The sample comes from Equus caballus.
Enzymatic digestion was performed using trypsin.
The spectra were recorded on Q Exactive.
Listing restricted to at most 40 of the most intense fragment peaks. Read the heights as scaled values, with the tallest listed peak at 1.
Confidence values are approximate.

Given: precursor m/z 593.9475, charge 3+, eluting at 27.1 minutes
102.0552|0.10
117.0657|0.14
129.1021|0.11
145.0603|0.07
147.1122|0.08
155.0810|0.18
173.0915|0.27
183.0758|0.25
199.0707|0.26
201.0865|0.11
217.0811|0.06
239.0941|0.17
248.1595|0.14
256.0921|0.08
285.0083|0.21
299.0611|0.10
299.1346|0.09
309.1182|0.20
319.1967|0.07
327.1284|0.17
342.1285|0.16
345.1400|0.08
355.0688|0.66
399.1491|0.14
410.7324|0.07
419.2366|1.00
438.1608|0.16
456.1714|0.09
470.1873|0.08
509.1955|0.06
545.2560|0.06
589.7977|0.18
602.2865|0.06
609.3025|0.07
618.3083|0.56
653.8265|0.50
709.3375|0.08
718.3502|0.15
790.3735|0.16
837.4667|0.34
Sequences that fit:
  EAGSEAGPEDPRGAHATK	99%
Molecular formula: C72H114N24O29
Precursor mass error: +1.3 ppm
Intensity explained: 73%
Bond coverage: 9 of 17
Protein: Fibrinogen alpha chain (FGA, A0A3Q2HTG2)
Protein positions: 692-709
Species: Equus caballus
Cleavage: one end was not made by the enzyme
Order not shown by the fragments: E1-A2, G3-S4, P8-D10, P11-H15
Labelled peaks: 147.11 [y1], 248.16 [y2], 319.20 [y3], 837.47 [y8], 419.24 [y8 2+], 589.80 [y11 2+], 618.31 [y12 2+], 653.83 [y13 2+], 718.35 [y14 2+], 790.37 [y16 2+], 201.09 [b2], 345.14 [b4], 129.10 [y1-H2O], 609.30 [y12-H2O 2+], 709.34 [y14-H2O 2+], 183.08 [b2-H2O], 327.13 [b4-H2O], 456.17 [b5-H2O], 102.06 [a1], 173.09 [a2], 117.07 [int GS-CO], 145.06 [int GS], 155.08 [int GP], 199.07 [int SE-H2O], 217.08 [int SE], 342.13 [int PED], 399.15 [int GPED]